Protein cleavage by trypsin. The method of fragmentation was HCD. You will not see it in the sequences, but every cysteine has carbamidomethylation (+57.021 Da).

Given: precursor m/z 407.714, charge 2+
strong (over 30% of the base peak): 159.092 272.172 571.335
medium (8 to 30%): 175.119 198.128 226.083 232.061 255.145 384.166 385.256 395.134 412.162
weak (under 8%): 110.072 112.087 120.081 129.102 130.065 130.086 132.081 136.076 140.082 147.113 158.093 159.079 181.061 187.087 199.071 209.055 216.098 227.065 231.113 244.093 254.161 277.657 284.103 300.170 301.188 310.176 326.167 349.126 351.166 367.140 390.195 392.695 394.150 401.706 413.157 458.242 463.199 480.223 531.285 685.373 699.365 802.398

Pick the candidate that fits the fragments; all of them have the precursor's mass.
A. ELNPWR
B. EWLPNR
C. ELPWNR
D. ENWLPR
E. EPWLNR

Answer: D

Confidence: 99%
Peak annotations:
- 112.09: imm. R-NH3
- 158.09: y1-NH3
- 159.09: imm. W
- 175.12: y1
- 216.10: a2
- 226.08: b2-H2O
- 227.07: b2-NH3
- 244.09: b2
- 254.16: y2-H2O
- 255.15: y2-NH3
- 272.17: y2
- 277.66: y4-NH3 2+
- 300.17: internal-WL
- 385.26: y3
- 412.16: b3-H2O
- 571.34: y4
- 685.37: y5